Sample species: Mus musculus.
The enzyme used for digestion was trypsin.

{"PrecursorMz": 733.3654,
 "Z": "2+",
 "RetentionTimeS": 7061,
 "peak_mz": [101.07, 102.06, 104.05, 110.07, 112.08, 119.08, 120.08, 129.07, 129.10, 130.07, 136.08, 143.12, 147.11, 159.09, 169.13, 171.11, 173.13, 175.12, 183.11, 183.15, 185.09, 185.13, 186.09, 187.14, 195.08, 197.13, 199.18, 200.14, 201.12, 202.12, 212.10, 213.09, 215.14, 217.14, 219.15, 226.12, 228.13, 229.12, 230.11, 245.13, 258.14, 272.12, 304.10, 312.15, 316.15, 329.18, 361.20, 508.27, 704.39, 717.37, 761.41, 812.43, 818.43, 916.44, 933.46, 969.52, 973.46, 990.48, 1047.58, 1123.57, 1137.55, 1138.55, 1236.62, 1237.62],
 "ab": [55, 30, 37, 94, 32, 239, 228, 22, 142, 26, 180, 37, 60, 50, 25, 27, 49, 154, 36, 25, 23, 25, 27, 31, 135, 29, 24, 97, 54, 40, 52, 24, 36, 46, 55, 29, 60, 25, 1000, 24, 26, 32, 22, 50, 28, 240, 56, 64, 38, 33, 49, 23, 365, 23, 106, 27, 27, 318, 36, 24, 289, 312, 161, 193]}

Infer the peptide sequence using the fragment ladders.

From precursor m/z 733.3654 and charge 2+, the neutral mass comes to 1464.716 Da.

y ions, from the C-terminus, starting at water plus a proton (19.018):
y1 175.12: +156.10 = R
y2 361.20: +186.08 = W
y3 508.27: +147.07 = F
y5 704.39: +196.12 = a gap that may be P + V (this step gives no order)
y6 761.41: +57.02 = G
y7 818.43: +57.02 = G
y8 933.46: +115.03 = maybe D
y9 990.48: +57.02 = G
y10 1137.55: +147.07 = F
y11 1236.62: +99.07 = V
MH+ - last y ion: 229.10 = a gap that may be Q + T (this step gives no order)

b ions: N-terminus first, starting mass one proton (1.007):
b2 230.11: +229.10 = a gap that may be Q + T (this step gives no order)
b3 329.18: +99.07 = V

So far the sequence reads [229.10]VFG[115.03]GG[196.12]FWR, with masses in place of the unread parts.

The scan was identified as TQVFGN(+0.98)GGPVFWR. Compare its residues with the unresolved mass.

The gap of 229.10 is TQ, calculated 229.106.
The gap of 115.03 is N(+0.98), calculated 115.027.
The gap of 196.12 is PV, calculated 196.121.
Total: 1464.715 Da calculated, 1464.716 Da from the precursor.

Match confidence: confident, 99%
Ion assignments: 175.12 -> y1, 361.20 -> y2, 508.27 -> y3, 704.39 -> y5, 761.41 -> y6, 818.43 -> y7, 933.46 -> y8, 990.48 -> y9, 1137.55 -> y10, 1236.62 -> y11, 230.11 -> b2, 329.18 -> b3, 973.46 -> y9-NH3, 212.10 -> b2-H2O, 213.09 -> b2-NH3, 312.15 -> b3-NH3, 202.12 -> a2, 169.13 -> internal PV-CO, 197.13 -> internal PV, 200.14 -> internal QV-CO, 228.13 -> internal QV, 101.07 -> imm Q, 120.08 -> imm F, 159.09 -> imm W, 1138.55 -> y10 iso1, 1237.62 -> y11 iso1